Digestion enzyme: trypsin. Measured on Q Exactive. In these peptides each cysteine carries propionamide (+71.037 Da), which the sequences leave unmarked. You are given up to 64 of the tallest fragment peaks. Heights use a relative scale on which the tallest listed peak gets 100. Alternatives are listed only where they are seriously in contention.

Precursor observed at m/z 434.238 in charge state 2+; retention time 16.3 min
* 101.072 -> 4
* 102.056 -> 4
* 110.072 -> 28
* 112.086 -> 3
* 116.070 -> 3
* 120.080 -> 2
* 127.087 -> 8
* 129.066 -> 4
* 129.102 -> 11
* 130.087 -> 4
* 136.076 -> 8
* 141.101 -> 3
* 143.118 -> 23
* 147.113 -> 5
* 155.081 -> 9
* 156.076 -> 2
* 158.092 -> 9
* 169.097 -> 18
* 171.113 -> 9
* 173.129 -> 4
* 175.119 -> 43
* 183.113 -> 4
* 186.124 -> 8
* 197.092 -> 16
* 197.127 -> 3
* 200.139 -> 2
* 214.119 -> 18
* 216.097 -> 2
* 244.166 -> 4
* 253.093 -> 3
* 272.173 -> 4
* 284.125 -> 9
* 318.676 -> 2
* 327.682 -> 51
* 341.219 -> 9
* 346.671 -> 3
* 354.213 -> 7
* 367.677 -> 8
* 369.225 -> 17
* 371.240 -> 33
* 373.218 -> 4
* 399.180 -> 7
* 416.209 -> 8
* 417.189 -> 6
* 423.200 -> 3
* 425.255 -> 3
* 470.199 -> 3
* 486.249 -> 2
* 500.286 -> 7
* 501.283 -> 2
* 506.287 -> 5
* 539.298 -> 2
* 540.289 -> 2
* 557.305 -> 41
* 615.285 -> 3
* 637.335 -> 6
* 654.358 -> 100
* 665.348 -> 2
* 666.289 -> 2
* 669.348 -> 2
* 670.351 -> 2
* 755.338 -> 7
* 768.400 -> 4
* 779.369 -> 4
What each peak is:
175.119  y1 +R
371.240  y3 +PV
500.286  y4 +E
557.305  y5 +G
654.358  y6 +P
327.682  y6²⁺
768.400  y7 +N
214.119  b2 +VN
158.092  y1-NH3
354.213  y3-NH3
539.298  y5-H2O
637.335  y6-NH3
318.676  y6-H2O²⁺
197.092  b2-NH3
186.124  a2
127.087  internal PG-CO
155.081  internal PG
197.127  internal PV
284.125  internal PGE
102.056  immonium E
112.086  immonium R-NH3
Ranked matches:
1. VNPGEPVR, 99%
PTMs: none
Elemental formula: C37H62N12O12
Bonds covered: 6 of 7
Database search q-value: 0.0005
Precursor neutral mass: 866.461 Da
Residues the ladder does not order: P6-V7